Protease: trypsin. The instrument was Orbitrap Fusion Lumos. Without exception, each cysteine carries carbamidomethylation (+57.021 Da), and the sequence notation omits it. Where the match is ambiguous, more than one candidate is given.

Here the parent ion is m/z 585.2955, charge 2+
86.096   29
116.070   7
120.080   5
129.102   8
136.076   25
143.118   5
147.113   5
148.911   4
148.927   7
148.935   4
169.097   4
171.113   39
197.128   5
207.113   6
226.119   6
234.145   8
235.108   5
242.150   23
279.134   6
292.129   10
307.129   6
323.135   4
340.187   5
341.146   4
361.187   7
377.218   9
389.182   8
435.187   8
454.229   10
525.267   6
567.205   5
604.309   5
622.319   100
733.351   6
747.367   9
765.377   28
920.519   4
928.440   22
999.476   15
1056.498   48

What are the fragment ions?
imm L/I (86.10); y_1-H2O (129.10); imm Y (136.08); a_2 (143.12); y_1 (147.11); int(PA) (169.10); b_2 (171.11); int(AY-CO) (207.11); int(PAG) (226.12); int(AY) (235.11); b_3 (242.15); int(GAY) (292.13); int(PAGY) (389.18); y_7-H2O (747.37); y_7 (765.38); y_8 (928.44); y_9 (999.48); y_10 (1056.50)

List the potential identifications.
IGAYEPAGYTK [0.99]

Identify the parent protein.
Peptidase M64 (CTM58_11960, A0A2M8TR55), residues 383 to 393; it is shared, with other genes numbering 1.